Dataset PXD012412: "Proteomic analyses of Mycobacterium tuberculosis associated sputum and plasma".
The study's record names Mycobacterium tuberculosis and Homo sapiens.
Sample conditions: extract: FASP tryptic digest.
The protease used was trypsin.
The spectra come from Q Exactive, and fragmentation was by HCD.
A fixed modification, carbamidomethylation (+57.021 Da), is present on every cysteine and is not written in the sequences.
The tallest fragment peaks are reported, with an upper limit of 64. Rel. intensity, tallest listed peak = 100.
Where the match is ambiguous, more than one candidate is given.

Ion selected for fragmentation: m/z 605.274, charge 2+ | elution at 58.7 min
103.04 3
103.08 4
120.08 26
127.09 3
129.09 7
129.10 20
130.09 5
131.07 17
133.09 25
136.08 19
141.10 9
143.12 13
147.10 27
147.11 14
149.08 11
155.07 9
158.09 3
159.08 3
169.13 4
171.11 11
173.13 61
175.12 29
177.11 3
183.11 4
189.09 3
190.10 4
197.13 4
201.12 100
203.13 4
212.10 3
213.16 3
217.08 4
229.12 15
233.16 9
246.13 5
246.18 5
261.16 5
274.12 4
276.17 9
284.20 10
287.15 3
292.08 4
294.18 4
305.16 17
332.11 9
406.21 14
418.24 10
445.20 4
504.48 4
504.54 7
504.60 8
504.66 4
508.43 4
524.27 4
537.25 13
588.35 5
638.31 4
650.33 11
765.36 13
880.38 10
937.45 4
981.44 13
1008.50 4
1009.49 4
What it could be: {"DLTDDIMCVK": 0.99}
Formula: C49H84N12O19S2; Bonds covered: 8 of 9; Species: Bos taurus; Neutral mass: 1208.533 Da; Order not shown by the fragments: D1-L2
Identified fragments: {"y(1)-H2O": 129.10, "y(1)-NH3": 130.09, "y(1)": 147.11, "a(2)": 201.12, "b(2)": 229.12, "y(2)": 246.18, "int. TDD": 332.11, "y(3)": 406.21, "b(4)": 445.20, "y(4)": 537.25, "y(5)": 650.33, "y(6)": 765.36, "y(7)": 880.38, "y(8)": 981.44}